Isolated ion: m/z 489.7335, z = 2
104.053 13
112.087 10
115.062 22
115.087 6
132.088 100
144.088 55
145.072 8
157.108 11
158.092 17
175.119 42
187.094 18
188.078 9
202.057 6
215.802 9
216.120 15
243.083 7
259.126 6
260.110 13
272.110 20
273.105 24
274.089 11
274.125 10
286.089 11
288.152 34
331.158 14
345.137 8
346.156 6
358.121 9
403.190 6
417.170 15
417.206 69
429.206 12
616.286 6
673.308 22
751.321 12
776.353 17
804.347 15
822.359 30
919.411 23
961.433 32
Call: RAMEQGMR
ID confidence: confident
Could also be: none close
PTMs: none | Calculated mass: 977.4535 Da | Matched intensity: 26% | Protein: Small ribosomal subunit protein uS11 (rpsK, P73298) | Order not fixed by the main ion series: M3-Q5
Fragment matches: y1 = 175.119, y6 = 751.321, y7 = 822.359, b5 = 616.286, b6 = 673.308, b7 = 804.347, y1-H2O = 157.108, y1-NH3 = 158.092, y3-NH3 = 346.156, a7 = 776.353, immonium M = 104.053, immonium R-NH3 = 112.087

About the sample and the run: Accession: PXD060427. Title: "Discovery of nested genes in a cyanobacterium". Origin (species): Synechocystis sp. PCC 6803. The study combined ribosome profiling and deep proteomics to identify nested genes in the cyanobacterium Synechocystis sp. PCC 6803. FLAG-tagged proteins, including nested-gene products and their host-gene products, with sfGFP-FLAG as control, were expressed from a rhamnose-inducible plasmid and subjected to anti-FLAG co-immunoprecipitation in triplicate. Sample conditions: strain: PCC 6803 wild type; material: cells; genotype: wild type carrying rhamnose-inducible FLAG-tagged protein plasmid; medium: CD medium, high-density cultivation; time: 24 h after rhamnose induction; extract: anti-FLAG co-immunoprecipitation eluate. Digest: trypsin. MS used: Q Exactive HF. Processing: isotope clusters collapsed and converted to charge 1; other peaks left as measured.